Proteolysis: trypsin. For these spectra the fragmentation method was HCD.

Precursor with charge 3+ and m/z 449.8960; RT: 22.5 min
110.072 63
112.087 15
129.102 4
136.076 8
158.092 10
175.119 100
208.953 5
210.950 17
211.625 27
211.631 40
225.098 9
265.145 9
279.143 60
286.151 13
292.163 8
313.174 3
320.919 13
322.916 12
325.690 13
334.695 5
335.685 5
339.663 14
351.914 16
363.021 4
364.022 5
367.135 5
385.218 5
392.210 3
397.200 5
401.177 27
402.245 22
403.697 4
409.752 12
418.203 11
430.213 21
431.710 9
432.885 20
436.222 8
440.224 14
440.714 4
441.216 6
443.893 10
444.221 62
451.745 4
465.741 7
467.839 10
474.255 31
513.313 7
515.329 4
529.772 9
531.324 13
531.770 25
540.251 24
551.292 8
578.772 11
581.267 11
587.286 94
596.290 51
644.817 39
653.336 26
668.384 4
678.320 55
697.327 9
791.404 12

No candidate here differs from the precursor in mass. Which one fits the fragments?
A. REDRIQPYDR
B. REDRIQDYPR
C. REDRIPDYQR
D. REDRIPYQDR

It is D, REDRIPYQDR.

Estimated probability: 0.99
Peak annotations:
* 175.119 = y1
* 418.203 = y3
* 581.267 = y4
* 678.320 = y5
* 339.663 = y5++
* 791.404 = y6
* 474.255 = y7++
* 531.770 = y8++
* 596.290 = y9++
* 286.151 = b2
* 401.177 = b3
* 279.143 = b4++
* 335.685 = b5++
* 465.741 = b7++
* 529.772 = b8++
* 587.286 = b9++
* 158.092 = y1-NH3
* 540.251 = b4-NH3
* 653.336 = b5-NH3
* 578.772 = b9-NH3++
* 443.893 = parent-H2O+++
* 444.221 = parent-NH3+++
* 385.218 = int(DRI)
* 112.087 = immonium R-NH3
* 136.076 = immonium Y